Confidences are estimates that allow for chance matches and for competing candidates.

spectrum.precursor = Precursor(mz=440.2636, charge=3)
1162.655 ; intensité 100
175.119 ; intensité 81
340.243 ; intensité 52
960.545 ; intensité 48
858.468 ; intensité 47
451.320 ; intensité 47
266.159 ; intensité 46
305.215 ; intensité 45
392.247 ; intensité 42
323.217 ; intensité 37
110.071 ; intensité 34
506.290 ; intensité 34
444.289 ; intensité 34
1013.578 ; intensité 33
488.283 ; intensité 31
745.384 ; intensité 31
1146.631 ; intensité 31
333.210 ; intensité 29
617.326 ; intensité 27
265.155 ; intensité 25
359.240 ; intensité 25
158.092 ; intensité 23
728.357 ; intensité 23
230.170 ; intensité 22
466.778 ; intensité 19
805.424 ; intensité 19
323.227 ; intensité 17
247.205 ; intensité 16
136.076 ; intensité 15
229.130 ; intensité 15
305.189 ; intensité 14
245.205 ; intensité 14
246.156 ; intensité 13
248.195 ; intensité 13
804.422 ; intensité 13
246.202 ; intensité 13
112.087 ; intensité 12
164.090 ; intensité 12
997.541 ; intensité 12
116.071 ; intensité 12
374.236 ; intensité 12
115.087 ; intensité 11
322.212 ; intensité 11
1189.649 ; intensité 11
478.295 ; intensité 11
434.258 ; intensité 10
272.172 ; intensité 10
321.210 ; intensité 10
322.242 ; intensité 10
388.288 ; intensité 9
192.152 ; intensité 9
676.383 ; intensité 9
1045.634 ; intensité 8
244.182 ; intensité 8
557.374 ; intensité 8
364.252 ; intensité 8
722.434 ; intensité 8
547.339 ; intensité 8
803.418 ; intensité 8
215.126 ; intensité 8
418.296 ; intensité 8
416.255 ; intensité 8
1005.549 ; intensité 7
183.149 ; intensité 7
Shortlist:
#1 (tmtpro)-RIQEELAR [very high]
Modified residues: a TMTpro tag on the N-terminus | Molecular formula: C50[13C]7H100N16[15N]2O17 | Theoretical neutral mass: 1317.7689 Da | Precursor error: +0.0 ppm | Intensity explained: 32% | Bonds covered: 7 of 7 | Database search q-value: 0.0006 | Source protein: E3 ubiquitin-protein ligase TRIM32 (Trim32, Q8CH72) | Protein positions: 195-202 | Observed mass: 1317.769 Da
Peak assignments:
- 112.087: imm. R-NH3
- 158.092: y1-NH3
- 175.119: y1
- 229.130: y2-NH3
- 246.156: y2
- 305.215: cleaved tag
- 359.240: y3
- 416.255: b4 2+
- 434.258: precursor-H2O 3+
- 488.283: y4
- 557.374: b2-NH3
- 617.326: y5
- 728.357: y6-NH3
- 745.384: y6
- 858.468: y7
- 960.545: b5

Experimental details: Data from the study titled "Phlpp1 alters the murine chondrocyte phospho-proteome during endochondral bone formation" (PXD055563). Derived from Mus musculus. Conditions of this sample: material: chondrocytes; extract: total protein (unenriched); fraction: 08. The proteins underwent trypsin digestion. Run on Orbitrap Fusion Lumos.